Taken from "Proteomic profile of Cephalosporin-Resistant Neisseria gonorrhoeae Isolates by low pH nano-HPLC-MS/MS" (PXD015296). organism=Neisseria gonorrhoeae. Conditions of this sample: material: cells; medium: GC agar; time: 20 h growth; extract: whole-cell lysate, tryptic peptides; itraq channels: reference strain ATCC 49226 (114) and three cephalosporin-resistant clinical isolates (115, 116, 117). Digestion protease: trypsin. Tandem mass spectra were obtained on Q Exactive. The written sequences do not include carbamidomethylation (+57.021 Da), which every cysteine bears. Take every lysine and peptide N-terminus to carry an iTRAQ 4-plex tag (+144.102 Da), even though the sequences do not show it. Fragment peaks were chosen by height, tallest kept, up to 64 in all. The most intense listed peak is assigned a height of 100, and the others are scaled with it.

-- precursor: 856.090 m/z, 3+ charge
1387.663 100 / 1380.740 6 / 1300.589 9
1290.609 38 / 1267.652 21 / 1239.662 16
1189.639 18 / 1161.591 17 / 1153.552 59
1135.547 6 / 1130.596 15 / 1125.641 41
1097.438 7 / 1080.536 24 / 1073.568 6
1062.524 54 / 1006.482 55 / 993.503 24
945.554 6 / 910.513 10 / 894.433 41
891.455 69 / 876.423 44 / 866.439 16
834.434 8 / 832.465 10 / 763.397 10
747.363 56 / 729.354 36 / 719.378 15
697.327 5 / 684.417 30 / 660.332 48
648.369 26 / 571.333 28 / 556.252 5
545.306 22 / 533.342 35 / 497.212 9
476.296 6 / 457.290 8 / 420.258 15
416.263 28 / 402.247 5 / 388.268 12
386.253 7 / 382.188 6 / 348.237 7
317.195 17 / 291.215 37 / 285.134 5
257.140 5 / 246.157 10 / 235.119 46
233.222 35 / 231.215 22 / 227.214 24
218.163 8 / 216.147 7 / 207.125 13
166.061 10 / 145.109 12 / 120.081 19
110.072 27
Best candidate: TAVEDSFVSVPHFN[Deamidated]GADDLEK, almost certain
Mods: deamidation on N14
Molecular formula: C108[13C]6H172N26[15N]2O39
Bond coverage: 20 of 20
Order not shown by the fragments: none
Assignments: immonium H (110.072) | immonium F (120.081) | cleaved tag (145.109) | PH-CO internal (207.125) | a1 (218.163) | PH internal (235.119) | b1 (246.157) | HF-CO internal (257.140) | HF internal (285.134) | y1 (291.215) | b2 (317.195) | PHF internal (382.188) | a3 (388.268) | y2-H2O (402.247) | b3 (416.263) | y2 (420.258) | PHFN[Deamidated] internal (497.212) | y3 (533.342) | b4 (545.306) | y4 (648.369) | b5 (660.332) | b6-H2O (729.354) | b6 (747.363) | y5 (763.397) | y6 (834.434) | a7 (866.439) | b7-H2O (876.423) | y7 (891.455) | b7 (894.433) | b8 (993.503) | y8 (1006.482) | b9-H2O (1062.524) | b9 (1080.536) | y9-H2O (1135.547) | y9 (1153.552) | b10-H2O (1161.591) | y10 (1290.609) | y11 (1387.663)